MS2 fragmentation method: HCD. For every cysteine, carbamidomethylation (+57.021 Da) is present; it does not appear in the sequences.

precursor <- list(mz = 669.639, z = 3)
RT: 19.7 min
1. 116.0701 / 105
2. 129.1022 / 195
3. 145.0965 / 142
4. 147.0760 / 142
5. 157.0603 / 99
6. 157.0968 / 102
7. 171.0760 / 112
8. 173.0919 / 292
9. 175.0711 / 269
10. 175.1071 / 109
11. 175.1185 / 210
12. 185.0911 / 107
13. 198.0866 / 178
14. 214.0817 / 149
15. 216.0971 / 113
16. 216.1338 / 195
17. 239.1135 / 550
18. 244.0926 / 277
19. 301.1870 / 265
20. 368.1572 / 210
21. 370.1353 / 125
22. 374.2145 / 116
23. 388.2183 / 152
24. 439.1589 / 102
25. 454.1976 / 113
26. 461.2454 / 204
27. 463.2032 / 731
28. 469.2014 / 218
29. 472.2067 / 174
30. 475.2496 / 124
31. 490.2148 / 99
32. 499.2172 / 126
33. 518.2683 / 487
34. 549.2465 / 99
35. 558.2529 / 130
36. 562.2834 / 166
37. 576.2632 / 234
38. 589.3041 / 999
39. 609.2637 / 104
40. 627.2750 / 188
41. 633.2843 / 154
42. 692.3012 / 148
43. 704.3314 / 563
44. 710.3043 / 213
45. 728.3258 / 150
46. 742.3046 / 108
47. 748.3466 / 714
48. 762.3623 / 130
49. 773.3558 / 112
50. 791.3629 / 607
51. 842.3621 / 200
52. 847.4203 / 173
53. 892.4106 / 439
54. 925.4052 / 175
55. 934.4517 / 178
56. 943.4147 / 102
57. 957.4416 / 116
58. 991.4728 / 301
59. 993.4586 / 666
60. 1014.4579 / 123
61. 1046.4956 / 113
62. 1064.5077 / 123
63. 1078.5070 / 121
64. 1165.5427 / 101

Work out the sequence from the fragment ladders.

The precursor ion at m/z 669.639 carries charge 3+, so its neutral mass is 2005.895 Da.

Starting from water plus a proton (19.018), the y series reads from the C-terminus:
y1 175.1185: +156.1007 = R
y3 374.2145: +199.0960 = possibly A + Q
y4 461.2454: +87.0309 = S
y5 518.2683: +57.0229 = G
y6 589.3041: +71.0358 = A
y7 704.3314: +115.0273 = maybe D
y8 791.3629: +87.0315 = S
y9 892.4106: +101.0477 = T
y10 993.4586: +101.0480 = T
y12 1165.5427: +172.0841 = possibly A + T
MH+ - last y ion: 841.36 = a gap, left open

b series, reading in from the N-terminus, initial value a proton (1.007):
b2 239.1135: +238.1062 = possibly H + T
b3 368.1572: +129.0437 = E
b4 469.2014: +101.0442 = T
b6 627.2750: +158.0736 = possibly A + S, or G + T
b7 728.3258: +101.0508 = T
b8 842.3621: +114.0363 = N
b9 943.4147: +101.0526 = T
b10 1014.4579: +71.0432 = A

From these steps alone: [238.1062]ET[158.0736]TNTATTS[115.0273]AGS[199.0960]R.

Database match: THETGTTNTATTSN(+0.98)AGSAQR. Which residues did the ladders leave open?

- TH: calculated 238.107, observed 238.1062
- GT: calculated 158.069, observed 158.0736
- N(+0.98): calculated 115.027, observed 115.0273
- AQ: calculated 199.096, observed 199.0960
Whole peptide: calculated 2005.894 Da, measured 2005.895.

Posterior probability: 99%
Identified fragments:
m/z 145.0965: internal TA-CO
m/z 173.0919: internal TA
m/z 175.1185: y1
m/z 198.0866: internal TN-H2O
m/z 216.0971: internal TN
m/z 239.1135: b2
m/z 244.0926: internal N(+0.98)AG
m/z 368.1572: b3
m/z 374.2145: y3
m/z 461.2454: y4
m/z 463.2032: b9-H2O^2
m/z 469.2014: b4
m/z 472.2067: b9^2
m/z 499.2172: b10-NH3^2
m/z 518.2683: y5
m/z 549.2465: b11-H2O^2
m/z 558.2529: b11^2
m/z 589.3041: y6
m/z 609.2637: b6-H2O
m/z 627.2750: b6
m/z 704.3314: y7
m/z 710.3043: b7-H2O
m/z 728.3258: b7
m/z 773.3558: y8-H2O
m/z 791.3629: y8
m/z 842.3621: b8
m/z 892.4106: y9
m/z 925.4052: b9-H2O
m/z 943.4147: b9
m/z 993.4586: y10
m/z 1014.4579: b10
m/z 1046.4956: y11-H2O
m/z 1165.5427: y12